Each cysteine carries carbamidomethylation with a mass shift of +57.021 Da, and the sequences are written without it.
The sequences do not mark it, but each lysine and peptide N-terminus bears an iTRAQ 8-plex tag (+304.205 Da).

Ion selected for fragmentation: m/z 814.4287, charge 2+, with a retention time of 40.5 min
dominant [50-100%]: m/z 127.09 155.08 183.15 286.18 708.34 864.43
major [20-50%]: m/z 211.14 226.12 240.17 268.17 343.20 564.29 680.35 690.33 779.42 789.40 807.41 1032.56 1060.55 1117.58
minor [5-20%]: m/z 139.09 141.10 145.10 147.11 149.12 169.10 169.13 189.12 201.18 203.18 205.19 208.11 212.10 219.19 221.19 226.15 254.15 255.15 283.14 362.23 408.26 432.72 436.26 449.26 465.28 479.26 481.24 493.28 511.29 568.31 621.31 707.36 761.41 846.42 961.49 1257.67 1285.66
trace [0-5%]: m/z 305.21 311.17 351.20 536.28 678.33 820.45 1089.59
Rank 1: GSDGSVGPVGPAGPIG
How sure: near certain
Other contenders: n/a
Mods: only the fixed ones
Elemental formula: C63[13C]7H114N19[15N]O24
Calculated monoisotopic mass: 1626.8520 Da
Intensity explained: 81%
Bonds covered: 13 of 15
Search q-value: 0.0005
Termini: one end was not made by the enzyme
Fragment matches:
189.12  y2
286.18  y3
343.20  y4
511.29  y6
568.31  y7
362.23  b1
449.26  b2
564.29  b3
621.31  b4
708.34  b5
807.41  b6
864.43  b7
961.49  b8
1060.55  b9
1117.58  b10
1285.66  b12
268.17  y3-18
690.33  b5-18
789.40  b6-18
846.42  b7-18
680.35  a5
779.42  a6
1032.56  a9
1257.67  a12
127.09  GP-28 internal
155.08  GP internal
169.10  PA internal
183.15  PI-28 internal
211.14  PI internal
226.12  GPA internal
283.14  GPAG internal
311.17  GPVG internal
351.20  PVGP internal
479.26  PVGPAG internal

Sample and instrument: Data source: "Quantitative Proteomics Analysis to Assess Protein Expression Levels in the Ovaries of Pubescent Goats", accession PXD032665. The sample originates from Capra hircus. Protease used: trypsin. Spectra were acquired on Q Exactive HF.